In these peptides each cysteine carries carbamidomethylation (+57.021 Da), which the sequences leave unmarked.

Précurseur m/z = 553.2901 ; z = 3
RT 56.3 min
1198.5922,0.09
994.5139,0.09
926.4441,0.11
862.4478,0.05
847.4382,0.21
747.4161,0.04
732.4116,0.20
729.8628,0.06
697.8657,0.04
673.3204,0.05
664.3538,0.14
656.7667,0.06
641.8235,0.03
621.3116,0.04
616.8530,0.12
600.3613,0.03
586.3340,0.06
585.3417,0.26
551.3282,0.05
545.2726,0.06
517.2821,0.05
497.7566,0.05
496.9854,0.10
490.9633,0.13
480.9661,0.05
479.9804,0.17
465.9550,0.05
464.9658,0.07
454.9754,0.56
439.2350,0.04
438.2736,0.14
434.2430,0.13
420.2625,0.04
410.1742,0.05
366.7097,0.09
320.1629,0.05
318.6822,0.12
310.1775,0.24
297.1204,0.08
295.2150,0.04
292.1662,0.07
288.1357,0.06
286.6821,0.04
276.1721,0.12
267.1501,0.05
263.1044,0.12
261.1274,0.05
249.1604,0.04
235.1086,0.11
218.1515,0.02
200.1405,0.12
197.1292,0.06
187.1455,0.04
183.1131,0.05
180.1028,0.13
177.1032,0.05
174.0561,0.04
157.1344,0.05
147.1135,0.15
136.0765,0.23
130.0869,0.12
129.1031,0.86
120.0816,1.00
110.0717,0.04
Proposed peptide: AKLM(ox)GFFDFFKYK
Estimated confidence: high
PTMs: oxidation on M4; Calculated mass: 1656.8374 Da; Mass error: +6.7 ppm; Intensity explained: 66%; Bond coverage: 11 of 12; Organism: Homo sapiens; Order not shown by the fragments: A1-K2
Peak identities: imm(F) (120.08) | y1-H2O (129.10) | y1-NH3 (130.09) | imm(Y) (136.08) | y1 (147.11) | b2-NH3 (183.11) | b2 (200.14) | internal FD-CO (235.11) | internal LM(ox) (261.13) | internal FD (263.10) | internal FK (276.17) | y2-H2O (292.17) | b3-H2O (295.22) | y2 (310.18) | y5 2+ (366.71) | internal FFD (410.17) | y3-H2O (420.26) | y3 (438.27) | internal FKY (439.24) | y7 2+ (497.76) | b5 (517.28) | y4 (585.34) | b6 (664.35) | y10 2+ (673.32) | y11-CH4SO 2+ (697.87) | y11 2+ (729.86) | y5 (732.41) | y6 (847.44) | b8-CH4SO (862.45) | b8 (926.44) | y7 (994.51) | y9 (1198.59)

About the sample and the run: The biological material was derived from Homo sapiens. Digestion was done with trypsin. Ions fragmented via HCD.